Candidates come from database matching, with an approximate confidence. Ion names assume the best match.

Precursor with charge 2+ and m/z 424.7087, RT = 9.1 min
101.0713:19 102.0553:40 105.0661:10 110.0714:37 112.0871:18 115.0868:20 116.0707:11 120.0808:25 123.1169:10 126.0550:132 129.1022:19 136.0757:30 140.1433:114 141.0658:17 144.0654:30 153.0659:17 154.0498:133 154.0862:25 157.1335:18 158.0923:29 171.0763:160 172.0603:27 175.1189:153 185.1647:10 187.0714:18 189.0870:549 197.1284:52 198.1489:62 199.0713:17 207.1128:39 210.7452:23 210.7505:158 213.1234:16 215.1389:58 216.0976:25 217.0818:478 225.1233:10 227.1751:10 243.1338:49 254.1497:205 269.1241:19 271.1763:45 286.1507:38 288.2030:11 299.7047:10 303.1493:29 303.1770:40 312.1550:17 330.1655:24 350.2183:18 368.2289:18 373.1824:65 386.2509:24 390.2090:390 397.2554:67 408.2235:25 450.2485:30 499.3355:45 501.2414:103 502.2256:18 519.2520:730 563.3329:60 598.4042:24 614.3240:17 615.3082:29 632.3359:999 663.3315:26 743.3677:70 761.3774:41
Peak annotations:
- 632.3359: y5
- 519.2520: y4
- 189.0870: a2
- 217.0818: b2
- 390.2090: y3
- 175.1189: y1
- 501.2414: y4-H2O
- 743.3677: y6-H2O
- 373.1824: y3-NH3
- 215.1389: EI-CO internal
- 243.1338: EI internal
- 761.3774: y6
- 102.0553: imm E
- 303.1770: y2
- 286.1507: y2-NH3
- 615.3082: y5-NH3
- 158.0923: y1-NH3
- 216.0976: SQ internal
- 330.1655: b3
- 101.0713: imm Q
- 112.0871: imm R-NH3
- 502.2256: y4-NH3
- 312.1550: b3-H2O
- 199.0713: b2-H2O
- 614.3240: y5-H2O
- 225.1233: EI-H2O internal
Top candidate: SEIESQR (99%)
Mods: none | Calculated monoisotopic mass: 847.4036 Da | Mass error: -0.8 ppm | Intensity explained: 68% | Bond coverage: 6 of 6 | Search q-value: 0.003 | Source protein: Apolipoprotein B (APOB, A0A8V0XV56) | Observed mass: 847.403 Da | Order not shown by the fragments: none

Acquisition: A palaeoproteomic workflow was tested on laboratory paint reconstructions (mock-ups with egg or animal glue binders and various pigments, sampled as large and small samples) and then applied to micro-samples from a 15th-century panel painting to identify proteinaceous binders and their species of origin. This run is the large sample from paint mock-up C. Recorded for this sample: material: paint reconstruction (mock-up). Protease: trypsin. Fragmentation type: HCD.